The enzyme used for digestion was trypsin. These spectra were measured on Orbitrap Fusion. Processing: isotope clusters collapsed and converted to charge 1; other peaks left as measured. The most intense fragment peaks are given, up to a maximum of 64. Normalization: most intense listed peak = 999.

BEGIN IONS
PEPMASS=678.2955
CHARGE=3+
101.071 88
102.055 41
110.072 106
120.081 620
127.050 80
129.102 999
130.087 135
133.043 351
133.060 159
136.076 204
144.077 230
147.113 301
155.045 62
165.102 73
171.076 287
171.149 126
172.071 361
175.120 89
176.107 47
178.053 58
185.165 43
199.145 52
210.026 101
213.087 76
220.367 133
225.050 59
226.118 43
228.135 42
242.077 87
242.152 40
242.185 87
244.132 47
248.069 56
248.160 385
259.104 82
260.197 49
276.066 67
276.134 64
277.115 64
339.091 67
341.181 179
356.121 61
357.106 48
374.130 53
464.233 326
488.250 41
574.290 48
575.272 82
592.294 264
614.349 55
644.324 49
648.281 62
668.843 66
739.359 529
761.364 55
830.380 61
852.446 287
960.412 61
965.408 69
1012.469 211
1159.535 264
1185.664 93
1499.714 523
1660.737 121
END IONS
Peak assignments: y1 147.11 | y2 248.16 | y4 464.23 | y5 592.29 | y6 739.36 | y7 852.45 | y8 1012.47 | y9 1159.54 | y10^2 644.32 | y12 1499.71 | y13^2 830.38 | b2 172.07 | b3 259.10 | b4 374.13 | y1-H2O 129.10 | y1-NH3 130.09 | y5-NH3 575.27 | b2-NH3 155.05 | b3-NH3 242.08 | b4-H2O 356.12 | b4-NH3 357.11 | a2 144.08 | int PD 213.09 | int DC[Carbamidomethyl]-CO 248.07 | int DC[Carbamidomethyl] 276.07 | int FQ 276.13 | int PDK 341.18 | int PDKF 488.25 | int PDKFC[Carbamidomethyl] 648.28 | int PDKFC[Carbamidomethyl]L 761.36 | imm(Q) 101.07 | imm(E) 102.06 | imm(F) 120.08 | imm(C(cam)) 133.04
Best hit: NGSDC[Carbamidomethyl]PDKFC[Carbamidomethyl]LFQSETK - 99%
Molecular formula: C85H129N23O31S2; Bonds covered: 13 of 16; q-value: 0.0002; From protein: Lactotransferrin (LTF, P02788); Protein's organism: Homo sapiens